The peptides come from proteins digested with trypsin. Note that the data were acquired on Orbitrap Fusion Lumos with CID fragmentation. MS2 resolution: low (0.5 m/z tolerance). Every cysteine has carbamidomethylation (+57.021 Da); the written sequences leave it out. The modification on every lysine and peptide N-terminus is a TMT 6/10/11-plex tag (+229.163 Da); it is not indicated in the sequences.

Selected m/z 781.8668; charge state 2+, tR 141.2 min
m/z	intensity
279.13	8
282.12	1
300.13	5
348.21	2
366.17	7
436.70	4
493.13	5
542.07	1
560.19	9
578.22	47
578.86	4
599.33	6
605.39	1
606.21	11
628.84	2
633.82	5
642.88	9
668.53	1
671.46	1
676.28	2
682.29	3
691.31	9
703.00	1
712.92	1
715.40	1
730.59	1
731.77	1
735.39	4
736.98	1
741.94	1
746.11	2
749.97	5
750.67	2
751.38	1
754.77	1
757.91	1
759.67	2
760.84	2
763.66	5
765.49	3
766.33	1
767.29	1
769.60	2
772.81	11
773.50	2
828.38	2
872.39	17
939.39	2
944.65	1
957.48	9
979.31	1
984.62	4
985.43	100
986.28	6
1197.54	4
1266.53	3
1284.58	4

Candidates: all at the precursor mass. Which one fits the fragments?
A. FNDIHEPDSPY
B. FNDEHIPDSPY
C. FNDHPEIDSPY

Answer: B (FNDEHIPDSPY).

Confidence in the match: confident
Explained peaks:
y2 279.13
y3 366.17
y5 578.22
y6 691.31
y8 957.48
b3 606.21
b4 735.39
b5 872.39
b5++ 436.70
b6 985.43
b8 1197.54
b8++ 599.33
b9 1284.58
b9++ 642.88
y5-H2O 560.19
b9-H2O 1266.53
p-H2O++ 772.81
b6 iso1 986.28